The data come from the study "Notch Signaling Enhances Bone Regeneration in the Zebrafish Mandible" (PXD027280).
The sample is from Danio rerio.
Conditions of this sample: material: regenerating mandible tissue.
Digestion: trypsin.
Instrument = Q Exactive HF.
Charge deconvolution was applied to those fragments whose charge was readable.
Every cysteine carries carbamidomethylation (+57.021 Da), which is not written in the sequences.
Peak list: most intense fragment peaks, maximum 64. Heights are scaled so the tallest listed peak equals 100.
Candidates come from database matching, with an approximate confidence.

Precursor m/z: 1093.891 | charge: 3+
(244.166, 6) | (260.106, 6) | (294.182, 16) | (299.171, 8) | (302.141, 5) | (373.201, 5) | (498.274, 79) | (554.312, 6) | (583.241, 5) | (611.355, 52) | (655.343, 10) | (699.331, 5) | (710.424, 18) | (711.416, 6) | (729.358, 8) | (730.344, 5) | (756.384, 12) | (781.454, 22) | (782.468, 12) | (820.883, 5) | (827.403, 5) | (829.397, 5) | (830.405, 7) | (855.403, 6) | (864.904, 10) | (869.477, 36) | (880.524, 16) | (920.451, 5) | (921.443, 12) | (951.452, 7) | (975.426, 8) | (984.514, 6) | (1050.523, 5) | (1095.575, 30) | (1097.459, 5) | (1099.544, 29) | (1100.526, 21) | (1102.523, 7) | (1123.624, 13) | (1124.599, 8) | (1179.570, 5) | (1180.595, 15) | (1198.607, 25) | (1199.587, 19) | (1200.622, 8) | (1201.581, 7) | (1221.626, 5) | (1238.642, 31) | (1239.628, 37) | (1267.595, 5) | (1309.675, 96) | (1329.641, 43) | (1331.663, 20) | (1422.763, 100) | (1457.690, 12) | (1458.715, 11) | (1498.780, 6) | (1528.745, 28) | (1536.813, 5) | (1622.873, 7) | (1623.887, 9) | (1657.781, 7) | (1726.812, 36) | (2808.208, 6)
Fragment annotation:
| m/z | ion |
|---|---|
| 294.182 | y2 +FK |
| 498.274 | y4 +GF |
| 611.355 | y5 +I |
| 710.424 | y6 +V |
| 781.454 | y7 +A |
| 880.524 | y8 +V |
| 1123.624 | y10 +NE |
| 1238.642 | y11 +D |
| 1309.675 | y12 +A |
| 1422.763 | y13 +I |
| 1622.873 | y15 +SI |
| 554.312 | b6 |
| 655.343 | b7 +T |
| 869.477 | b9 +TL |
| 984.514 | b10 +N(+0.98) |
| 1099.544 | b11 +D |
| 1198.607 | b12 +V |
| 1329.641 | b13 +M |
| 1457.690 | b14 +Q |
| 729.358 | b14(2+) |
| 1528.745 | b15 +A |
| 1657.781 | b16 +E |
| 829.397 | b16(2+) |
| 1221.626 | y11-NH3 |
| 1180.595 | b12-H2O |
| 820.883 | b16-NH3(2+) |
| 1726.812 | b17-H2O |
| 920.451 | b18-H2O(2+) |
| 260.106 | int MQ |
| 1623.887 | y15 M+1 |
Matches:
- RTGPAATTLN(+0.98)DVMQAESIIADNEVAVIGFFK, very strong, 98%
Modifications: deamidation on N10
Formula: C144H231N37O48S
Bond coverage: 20 of 30
Organism: Danio rerio
Measured neutral mass: 3278.651 Da
Order not shown by the fragments: R1-A6, T8-L9, S17-I18, N22-E23, G28-F29, F30-K31